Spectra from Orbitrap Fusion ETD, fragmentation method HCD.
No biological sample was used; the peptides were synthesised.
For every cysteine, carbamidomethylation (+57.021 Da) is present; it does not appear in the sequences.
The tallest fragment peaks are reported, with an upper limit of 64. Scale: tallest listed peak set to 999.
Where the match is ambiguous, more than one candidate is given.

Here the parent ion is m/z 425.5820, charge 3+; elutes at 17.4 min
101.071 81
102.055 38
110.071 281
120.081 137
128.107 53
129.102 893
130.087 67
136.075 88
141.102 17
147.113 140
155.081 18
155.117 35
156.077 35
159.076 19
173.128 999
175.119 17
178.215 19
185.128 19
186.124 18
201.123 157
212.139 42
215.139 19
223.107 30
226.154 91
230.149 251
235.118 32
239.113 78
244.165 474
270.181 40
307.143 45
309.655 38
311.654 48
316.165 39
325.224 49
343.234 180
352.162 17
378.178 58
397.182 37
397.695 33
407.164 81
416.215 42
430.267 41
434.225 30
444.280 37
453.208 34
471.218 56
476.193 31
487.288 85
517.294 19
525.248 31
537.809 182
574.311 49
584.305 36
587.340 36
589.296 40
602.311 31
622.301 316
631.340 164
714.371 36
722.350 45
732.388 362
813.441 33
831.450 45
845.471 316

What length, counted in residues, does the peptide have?
13 amino acid residues.

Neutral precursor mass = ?
Applying (m/z − 1.00728) × 3 yields 1273.724 Da.

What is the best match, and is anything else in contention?
TVTKITGGSSVPK
Confidence: secure, 99%

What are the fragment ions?
129.10 → y1-H2O+
130.09 → y1-NH3+
147.11 → y1+
159.08 → TG internal
173.13 → a2+
201.12 → b2+
212.14 → TK-H2O internal
215.14 → IT internal
226.15 → y2-H2O+
230.15 → TK internal
244.17 → y2+
325.22 → y3-H2O+
343.23 → y3+
430.27 → b4+
444.28 → TKIT internal
487.29 → y10++
517.29 → y5+
537.81 → y11++
574.31 → y6+
587.34 → y12++
631.34 → y7+
714.37 → y8-H2O+
732.39 → y8+
845.47 → b9+

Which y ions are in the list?
y1, y2, y3, y5, y6, y7, y8, y10, y11 and y12.

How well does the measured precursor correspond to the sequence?
Calc. m/z 425.5820, error 0.0 ppm.

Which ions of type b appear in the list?
b2, b4 and b9.